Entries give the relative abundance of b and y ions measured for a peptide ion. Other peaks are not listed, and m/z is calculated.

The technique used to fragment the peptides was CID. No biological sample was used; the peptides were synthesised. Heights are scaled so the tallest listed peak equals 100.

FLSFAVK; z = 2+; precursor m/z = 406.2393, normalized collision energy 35
147.113;1 y1+
261.160;33 b2+
348.192;2 b3+
464.287;3 y4+
551.319;100 y5+
664.403;6 y6+
665.366;2 b6+

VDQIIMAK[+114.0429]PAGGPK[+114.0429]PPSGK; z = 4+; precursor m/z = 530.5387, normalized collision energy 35
215.103;12 b2+
243.140;8 y5++
291.166;1 y3+
313.507;1 y9+++
343.161;14 b3+
369.537;12 y11+++
388.219;5 y4+
412.735;15 y7++
441.246;11 y8++
450.249;17 y12+++
456.245;24 b4+
469.756;13 y9++
473.928;48 y13+++
485.272;53 y5+
505.275;6 y10++
507.276;8 b8++
517.608;91 y14+++
545.628;5 b14+++
553.801;100 y11++
555.802;27 b9++
569.329;25 b5+
577.979;2 b15+++
591.321;4 b10++
592.998;8 y16+++
610.329;1 b16+++
635.684;19 y17+++
639.340;3 b17+++
648.342;2 b12++
658.347;3 b18+++
674.026;50 y18+++
674.870;48 y12++
696.869;2 b13++
700.370;12 b6+
710.389;29 y13++
727.410;4 y6+
771.407;6 b7+
775.909;50 y14++
817.938;2 b14++
824.462;2 y7+
832.451;10 y15++
888.993;7 y16++
914.991;2 b16++
938.505;2 y9+
1013.545;2 b8+
1106.595;3 y11+

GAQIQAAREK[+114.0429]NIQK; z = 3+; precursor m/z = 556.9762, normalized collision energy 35
257.124;10 b3+
370.208;5 b4+
388.255;1 y3+
398.725;3 b8++
463.246;1 b9++
498.267;3 b5+
502.298;5 y4+
515.294;14 y7++
550.812;21 y8++
569.304;1 b6+
584.315;2 b10++
586.331;32 y9++
640.341;3 b7+
641.337;2 b11++
650.360;48 y10++
697.879;5 b12++
706.902;100 y11++
744.436;1 y5+
761.908;6 b13++
770.931;33 y12++
873.479;1 y6+